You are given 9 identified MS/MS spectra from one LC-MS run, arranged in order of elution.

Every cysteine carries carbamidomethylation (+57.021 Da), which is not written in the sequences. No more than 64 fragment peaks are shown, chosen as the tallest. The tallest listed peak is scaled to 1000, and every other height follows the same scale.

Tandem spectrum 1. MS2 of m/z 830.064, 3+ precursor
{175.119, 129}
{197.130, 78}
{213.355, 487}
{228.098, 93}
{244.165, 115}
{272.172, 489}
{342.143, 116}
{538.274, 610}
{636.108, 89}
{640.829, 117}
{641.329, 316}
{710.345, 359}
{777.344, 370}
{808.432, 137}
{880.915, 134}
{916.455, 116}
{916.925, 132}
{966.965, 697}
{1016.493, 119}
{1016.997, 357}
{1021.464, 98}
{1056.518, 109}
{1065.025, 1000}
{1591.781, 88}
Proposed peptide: ASSNPVTAQRPPGEEEKGDHEPR
Posterior probability: 0.90
Ion assignments: {"y1": 175.12, "internal PV": 197.13, "b3-H2O": 228.10, "y2": 272.17, "b4-H2O": 342.14, "y4": 538.27, "b8-H2O": 710.35, "y15++": 880.92, "y17++": 966.97, "y18++": 1016.49, "y19-NH3++": 1056.52, "y19++": 1065.03}

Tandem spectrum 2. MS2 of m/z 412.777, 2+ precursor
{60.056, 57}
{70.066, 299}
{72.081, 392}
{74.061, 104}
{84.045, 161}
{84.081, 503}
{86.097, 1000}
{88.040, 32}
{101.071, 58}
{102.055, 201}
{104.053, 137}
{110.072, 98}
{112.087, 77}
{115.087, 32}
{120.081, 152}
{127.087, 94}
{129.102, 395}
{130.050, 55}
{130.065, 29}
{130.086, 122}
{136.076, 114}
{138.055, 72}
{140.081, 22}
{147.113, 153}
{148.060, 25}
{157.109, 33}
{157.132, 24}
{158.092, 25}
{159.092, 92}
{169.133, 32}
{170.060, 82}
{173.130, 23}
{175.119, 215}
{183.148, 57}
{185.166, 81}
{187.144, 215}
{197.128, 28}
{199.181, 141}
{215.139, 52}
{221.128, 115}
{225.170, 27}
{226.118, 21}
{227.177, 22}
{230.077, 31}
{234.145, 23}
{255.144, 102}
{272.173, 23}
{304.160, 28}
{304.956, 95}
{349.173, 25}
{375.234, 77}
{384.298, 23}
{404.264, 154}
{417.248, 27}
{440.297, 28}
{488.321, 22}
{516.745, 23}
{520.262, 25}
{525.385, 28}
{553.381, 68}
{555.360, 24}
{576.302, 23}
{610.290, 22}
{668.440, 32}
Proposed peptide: RIAVIPR
Posterior probability: 0.95
Ion assignments: {"Imm-P": 70.07, "Imm-V": 72.08, "Imm-L/I": 86.10, "Imm-R-NH3": 112.09, "y1-H2O": 157.11, "y1-NH3": 158.09, "y1": 175.12, "y2-NH3": 255.14, "y2": 272.17, "parent-NH3++": 404.26, "b4": 440.30, "a5": 525.39, "b5": 553.38, "y5": 555.36, "y6": 668.44}

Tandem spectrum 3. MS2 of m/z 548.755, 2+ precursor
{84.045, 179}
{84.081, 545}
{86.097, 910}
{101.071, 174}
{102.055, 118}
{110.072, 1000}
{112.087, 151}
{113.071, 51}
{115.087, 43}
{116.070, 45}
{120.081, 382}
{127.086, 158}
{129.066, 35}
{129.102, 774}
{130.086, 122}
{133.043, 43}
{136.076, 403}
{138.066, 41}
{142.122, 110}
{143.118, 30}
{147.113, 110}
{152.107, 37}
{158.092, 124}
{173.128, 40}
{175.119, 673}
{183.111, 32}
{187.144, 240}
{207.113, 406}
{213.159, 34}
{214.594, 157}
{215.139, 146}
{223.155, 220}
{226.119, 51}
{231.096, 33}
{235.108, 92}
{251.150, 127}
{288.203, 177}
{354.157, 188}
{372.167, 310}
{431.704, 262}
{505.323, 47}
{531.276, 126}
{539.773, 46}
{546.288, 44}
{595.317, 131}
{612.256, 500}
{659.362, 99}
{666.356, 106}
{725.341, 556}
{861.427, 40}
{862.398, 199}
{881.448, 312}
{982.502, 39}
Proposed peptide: SFHINCYR
Posterior probability: 0.90
Ion assignments: {"Imm-L/I": 86.10, "Imm-H": 110.07, "Imm-R-NH3": 112.09, "Imm-F": 120.08, "Imm-C(cam)": 133.04, "Imm-Y": 136.08, "y1-NH3": 158.09, "y1": 175.12, "a2": 207.11, "internal HI-CO": 223.16, "b2": 235.11, "internal HI": 251.15, "b3-H2O": 354.16, "b3": 372.17, "y6++": 431.70, "y4": 612.26, "y5": 725.34, "y6": 862.40}

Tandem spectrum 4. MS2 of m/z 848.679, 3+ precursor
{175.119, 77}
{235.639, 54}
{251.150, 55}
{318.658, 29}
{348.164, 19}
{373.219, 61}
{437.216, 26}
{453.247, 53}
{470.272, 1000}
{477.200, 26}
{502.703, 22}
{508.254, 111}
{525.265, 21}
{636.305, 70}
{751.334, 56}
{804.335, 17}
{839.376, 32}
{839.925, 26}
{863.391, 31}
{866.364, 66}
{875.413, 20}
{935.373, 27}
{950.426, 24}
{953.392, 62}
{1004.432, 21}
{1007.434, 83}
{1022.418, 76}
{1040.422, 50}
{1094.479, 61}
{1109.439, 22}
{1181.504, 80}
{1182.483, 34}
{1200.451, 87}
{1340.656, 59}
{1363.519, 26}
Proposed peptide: HLDAAQDDSSCYSSGSDYDPPTR
Posterior probability: 0.99
Ion assignments: {"y1": 175.12, "y4++": 235.64, "b2": 251.15, "b6++": 318.66, "b3-H2O": 348.16, "y3": 373.22, "b4": 437.22, "y4-NH3": 453.25, "y4": 470.27, "b9++": 477.20, "b5": 508.25, "b6": 636.31, "b7": 751.33, "y7": 863.39, "b8": 866.36, "b9-H2O": 935.37, "y8": 950.43, "b9": 953.39, "y9": 1007.43, "b10-H2O": 1022.42, "b10": 1040.42, "y10": 1094.48, "y11": 1181.50, "b11": 1200.45, "b12": 1363.52}

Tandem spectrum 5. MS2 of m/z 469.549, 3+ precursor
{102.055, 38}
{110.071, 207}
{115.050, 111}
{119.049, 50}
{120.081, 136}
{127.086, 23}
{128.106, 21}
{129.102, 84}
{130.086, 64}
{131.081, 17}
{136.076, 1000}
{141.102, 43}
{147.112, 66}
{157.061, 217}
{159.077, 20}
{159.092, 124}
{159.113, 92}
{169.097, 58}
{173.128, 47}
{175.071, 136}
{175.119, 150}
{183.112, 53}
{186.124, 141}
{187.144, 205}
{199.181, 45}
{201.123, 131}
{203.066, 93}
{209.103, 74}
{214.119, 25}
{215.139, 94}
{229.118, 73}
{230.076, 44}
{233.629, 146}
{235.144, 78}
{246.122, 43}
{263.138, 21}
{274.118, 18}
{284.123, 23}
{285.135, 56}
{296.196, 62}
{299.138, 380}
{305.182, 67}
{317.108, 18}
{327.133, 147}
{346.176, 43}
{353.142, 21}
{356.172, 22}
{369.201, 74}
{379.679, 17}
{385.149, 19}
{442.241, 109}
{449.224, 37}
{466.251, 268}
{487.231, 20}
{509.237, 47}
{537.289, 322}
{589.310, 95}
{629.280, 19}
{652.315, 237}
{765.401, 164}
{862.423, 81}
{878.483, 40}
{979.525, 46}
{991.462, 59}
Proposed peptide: SDNVESWFHASK
Posterior probability: 0.99
Ion assignments: {"Imm-E": 102.06, "Imm-H": 110.07, "Imm-F": 120.08, "y1-H2O": 129.10, "y1-NH3": 130.09, "y1": 147.11, "Imm-W": 159.09, "a2": 175.07, "b2": 203.07, "y3": 305.18, "b3": 317.11, "y4": 442.24, "y8-H2O++": 487.23, "y5": 589.31, "y7": 862.42, "y8": 991.46}
Apparently also in the isolation window: YYVTIIDAPGHR (3+), giving y1 175.12, b2 327.13, y3 369.20, y4 466.25, y5 537.29, y6 652.32, y7 765.40, y8 878.48

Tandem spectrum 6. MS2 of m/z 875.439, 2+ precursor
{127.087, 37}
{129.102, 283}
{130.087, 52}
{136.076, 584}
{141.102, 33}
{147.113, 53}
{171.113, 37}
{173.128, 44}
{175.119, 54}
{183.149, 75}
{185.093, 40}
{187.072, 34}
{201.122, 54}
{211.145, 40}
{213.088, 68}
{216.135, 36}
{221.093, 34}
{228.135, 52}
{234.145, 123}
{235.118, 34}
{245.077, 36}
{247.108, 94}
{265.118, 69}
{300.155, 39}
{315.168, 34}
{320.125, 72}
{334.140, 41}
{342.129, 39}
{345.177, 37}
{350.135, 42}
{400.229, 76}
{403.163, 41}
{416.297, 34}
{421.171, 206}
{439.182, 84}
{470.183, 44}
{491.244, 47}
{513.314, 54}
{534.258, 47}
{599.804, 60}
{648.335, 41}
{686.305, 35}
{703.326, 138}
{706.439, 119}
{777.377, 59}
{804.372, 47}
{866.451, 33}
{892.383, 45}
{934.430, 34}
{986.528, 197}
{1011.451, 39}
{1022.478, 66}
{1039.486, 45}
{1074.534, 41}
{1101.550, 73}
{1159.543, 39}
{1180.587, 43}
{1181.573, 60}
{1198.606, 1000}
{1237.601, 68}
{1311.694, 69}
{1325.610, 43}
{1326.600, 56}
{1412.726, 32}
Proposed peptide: SSYTLPDGSSIEIGPAR
Posterior probability: 0.99
Ion assignments: {"Imm-Y": 136.08, "internal IG": 171.11, "internal SI-CO": 173.13, "y1": 175.12, "internal LP-CO": 183.15, "internal PD-CO": 185.09, "internal SI": 201.12, "internal LP": 211.15, "internal PD": 213.09, "internal YT-H2O": 247.11, "internal YT": 265.12, "internal EIG": 300.16, "b3-H2O": 320.13, "internal GSSI": 345.18, "y4": 400.23, "b4-H2O": 421.17, "b4": 439.18, "y5": 513.31, "b5-H2O": 534.26, "y12++": 599.80, "y10": 986.53, "y11": 1101.55, "y12-H2O": 1180.59, "y12-NH3": 1181.57, "y12": 1198.61, "y13": 1311.69, "y14": 1412.73}

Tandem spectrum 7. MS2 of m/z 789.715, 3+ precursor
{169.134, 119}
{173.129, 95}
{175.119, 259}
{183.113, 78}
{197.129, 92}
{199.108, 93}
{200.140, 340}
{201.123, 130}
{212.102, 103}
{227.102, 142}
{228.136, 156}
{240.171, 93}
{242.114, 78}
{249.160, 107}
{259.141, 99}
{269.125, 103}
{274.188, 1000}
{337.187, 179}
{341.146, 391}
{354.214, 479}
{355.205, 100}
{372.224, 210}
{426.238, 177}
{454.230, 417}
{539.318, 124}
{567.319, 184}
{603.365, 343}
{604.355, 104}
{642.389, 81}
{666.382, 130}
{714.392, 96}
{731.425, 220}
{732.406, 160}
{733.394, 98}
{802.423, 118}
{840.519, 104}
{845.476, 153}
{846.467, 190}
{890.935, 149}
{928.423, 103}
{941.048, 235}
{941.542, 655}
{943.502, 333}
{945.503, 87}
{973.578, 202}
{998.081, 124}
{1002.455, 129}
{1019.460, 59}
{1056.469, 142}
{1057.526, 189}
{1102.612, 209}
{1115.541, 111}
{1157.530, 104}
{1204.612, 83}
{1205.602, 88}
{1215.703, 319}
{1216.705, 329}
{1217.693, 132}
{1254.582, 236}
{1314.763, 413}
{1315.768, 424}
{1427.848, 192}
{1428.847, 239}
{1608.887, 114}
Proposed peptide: NIMDQINNGYFNPDQPALFR
Posterior probability: 0.90
Ion assignments: {"y1": 175.12, "a2": 200.14, "b2": 228.14, "y5": 603.37, "y6-NH3": 714.39, "y6": 731.43, "y8": 943.50, "y9": 1057.53, "y10": 1204.61}

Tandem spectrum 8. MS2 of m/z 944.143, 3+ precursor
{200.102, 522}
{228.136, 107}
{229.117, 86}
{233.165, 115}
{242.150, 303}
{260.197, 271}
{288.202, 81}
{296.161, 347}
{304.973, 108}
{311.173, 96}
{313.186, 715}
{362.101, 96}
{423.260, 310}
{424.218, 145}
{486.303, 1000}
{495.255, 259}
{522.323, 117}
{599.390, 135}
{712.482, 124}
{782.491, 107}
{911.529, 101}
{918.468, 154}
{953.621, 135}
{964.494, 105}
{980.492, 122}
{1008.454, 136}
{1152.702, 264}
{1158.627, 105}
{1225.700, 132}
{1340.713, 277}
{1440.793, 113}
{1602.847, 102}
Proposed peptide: QALQAIDMDANGYVDWKEFLVYLK
Posterior probability: 0.90
Ion assignments: {"b2": 200.10, "internal ID": 229.12, "internal LQ": 242.15, "y2": 260.20, "b3-NH3": 296.16, "b3": 313.19, "internal DMD": 362.10, "y3": 423.26, "b4-NH3": 424.22, "b5-NH3": 495.26, "y4": 522.32, "y6": 782.49, "y7": 911.53, "y16++": 980.49, "y9": 1225.70, "y10": 1340.71, "y12": 1602.85}

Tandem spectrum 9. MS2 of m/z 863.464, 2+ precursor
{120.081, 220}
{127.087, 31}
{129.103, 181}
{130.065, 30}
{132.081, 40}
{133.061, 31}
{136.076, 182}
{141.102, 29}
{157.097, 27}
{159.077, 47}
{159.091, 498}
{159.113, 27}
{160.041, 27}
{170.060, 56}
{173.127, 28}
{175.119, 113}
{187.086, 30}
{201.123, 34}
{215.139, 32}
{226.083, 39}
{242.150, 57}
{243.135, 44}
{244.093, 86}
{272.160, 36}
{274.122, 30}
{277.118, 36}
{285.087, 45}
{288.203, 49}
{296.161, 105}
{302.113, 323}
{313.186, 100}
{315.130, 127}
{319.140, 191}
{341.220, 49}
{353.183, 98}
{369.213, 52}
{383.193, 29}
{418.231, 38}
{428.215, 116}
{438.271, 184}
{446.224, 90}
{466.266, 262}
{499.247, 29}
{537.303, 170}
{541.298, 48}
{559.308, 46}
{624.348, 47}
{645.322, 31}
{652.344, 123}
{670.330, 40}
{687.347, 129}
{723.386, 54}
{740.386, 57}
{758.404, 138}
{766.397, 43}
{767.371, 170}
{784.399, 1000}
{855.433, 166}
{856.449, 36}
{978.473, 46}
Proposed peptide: SSSALLQAIAPPTGIWN
Posterior probability: 0.99
Ion assignments: {"y1": 133.06, "internal SA": 159.08, "Imm-W": 159.09, "internal LQ": 242.15, "b3-H2O": 244.09, "internal SAL": 272.16, "internal PPT": 296.16, "y2-NH3": 302.11, "internal LQA": 313.19, "b4-H2O": 315.13, "y2": 319.14, "internal PPTG": 353.18, "internal PTGI": 369.21, "a5": 418.23, "b5-H2O": 428.22, "b5": 446.22, "internal PPTGI": 466.27, "b6-H2O": 541.30, "b6": 559.31, "internal PPTGIW": 652.34, "y6": 687.35, "b8": 758.40, "y7-NH3": 767.37, "y7": 784.40, "y8": 855.43}

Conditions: Material from Dreissena polymorpha was analysed. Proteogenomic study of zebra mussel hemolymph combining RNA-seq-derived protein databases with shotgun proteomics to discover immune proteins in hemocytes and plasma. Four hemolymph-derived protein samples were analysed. Digestion was done with trypsin. Recorded on Q Exactive.